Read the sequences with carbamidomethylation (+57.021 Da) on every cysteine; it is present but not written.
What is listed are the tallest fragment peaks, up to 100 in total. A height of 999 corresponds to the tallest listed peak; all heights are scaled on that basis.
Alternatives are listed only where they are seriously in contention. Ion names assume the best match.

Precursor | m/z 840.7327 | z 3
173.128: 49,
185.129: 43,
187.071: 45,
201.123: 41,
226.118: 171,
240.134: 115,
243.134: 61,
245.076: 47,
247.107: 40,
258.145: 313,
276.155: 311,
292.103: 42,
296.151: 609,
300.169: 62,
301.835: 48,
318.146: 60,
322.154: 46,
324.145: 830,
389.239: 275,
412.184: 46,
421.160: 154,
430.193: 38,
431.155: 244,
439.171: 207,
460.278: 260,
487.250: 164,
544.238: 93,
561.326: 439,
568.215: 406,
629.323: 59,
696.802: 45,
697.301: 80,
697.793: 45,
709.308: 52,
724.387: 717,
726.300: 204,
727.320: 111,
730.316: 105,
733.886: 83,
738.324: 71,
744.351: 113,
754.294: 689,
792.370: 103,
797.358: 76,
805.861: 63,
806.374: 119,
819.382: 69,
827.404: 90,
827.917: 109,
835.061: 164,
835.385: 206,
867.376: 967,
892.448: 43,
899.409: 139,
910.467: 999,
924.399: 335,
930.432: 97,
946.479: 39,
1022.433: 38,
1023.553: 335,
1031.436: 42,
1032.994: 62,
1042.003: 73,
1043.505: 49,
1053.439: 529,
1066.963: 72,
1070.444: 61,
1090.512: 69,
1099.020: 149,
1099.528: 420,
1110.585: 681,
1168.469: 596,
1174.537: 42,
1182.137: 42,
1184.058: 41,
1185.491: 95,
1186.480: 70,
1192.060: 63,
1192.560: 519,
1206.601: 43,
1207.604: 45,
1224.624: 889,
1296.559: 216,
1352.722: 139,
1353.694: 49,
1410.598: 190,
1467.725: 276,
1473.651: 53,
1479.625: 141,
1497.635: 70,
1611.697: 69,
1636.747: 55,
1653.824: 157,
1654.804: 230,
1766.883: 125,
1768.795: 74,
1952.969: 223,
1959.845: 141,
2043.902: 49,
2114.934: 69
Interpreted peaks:
  276.155 y2 +EK
  389.239 y3 +L
  460.278 y4 +A
  561.326 y5 +T
  724.387 y6 +Y
  910.467 y7 +W
  1023.553 y8 +L
  1110.585 y9 +S
  1224.624 y10 +N
  1352.722 y11 +K
  1467.725 y12 +D
  1653.824 y14 +GE
  827.404 y14(2+)
  1766.883 y15 +L
  1952.969 y16 +W
  1099.020 y18(2+) +DE
  1192.060 y19(2+) +W
  324.145 b2 +HW
  439.171 b3 +D
  568.215 b4 +E
  754.294 b5 +W
  867.376 b6 +L
  924.399 b7 +G
  1053.439 b8 +E
  1168.469 b9 +D
  1296.559 b10 +K
  1410.598 b11 +N
  1497.635 b12 +S
  805.861 b13(2+) +L
  1959.845 b15 +WY
  258.145 y2-18
  892.448 y7-18
  1206.601 y10-18
  1207.604 y10-17
  1032.994 y17-17(2+)
  1090.512 y18-17(2+)
  421.160 b3-18
  696.802 b11-18(2+)
  697.301 b11-17(2+)
  1479.625 b12-18
  797.358 b13-17(2+)
  2043.902 b16-17
  1022.433 b16-17(2+)
  2114.934 b17-17
  296.151 a2
  726.300 a5
  835.061 parent-17(3+)
  173.128 internal SL-28
  185.129 internal AL
  187.071 internal GE
  201.123 internal SL
  243.134 internal LE
  245.076 internal DE
  300.169 internal WL
  430.193 internal GEDK
  431.155 internal WDE
  544.238 internal DEWL
Proposed sequence: HWDEWLGEDKNSLWYTALEK (secure, 99%)
Calculated mass: 2519.1757 Da | Cleavages seen: 18 of 19 | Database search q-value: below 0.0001 | Source protein: Dipeptidyl-peptidase V (SMACR_04565, A0A8S9A5Q7) | Protein positions: 202-221 | Species: Sordaria macrospora | Stretches of unproven order: E19-K20

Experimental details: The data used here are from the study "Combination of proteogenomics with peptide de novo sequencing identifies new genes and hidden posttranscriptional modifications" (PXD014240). Biological source: Sordaria macrospora. Conditions of this sample: strain: R19027 (wild type); genotype: wild type; genome: PRJNA391581; material: mycelium; time: 7 days; medium: BMM liquid medium; method: trypsin digestion, pH 8. Proteins were subjected to digestion with trypsin.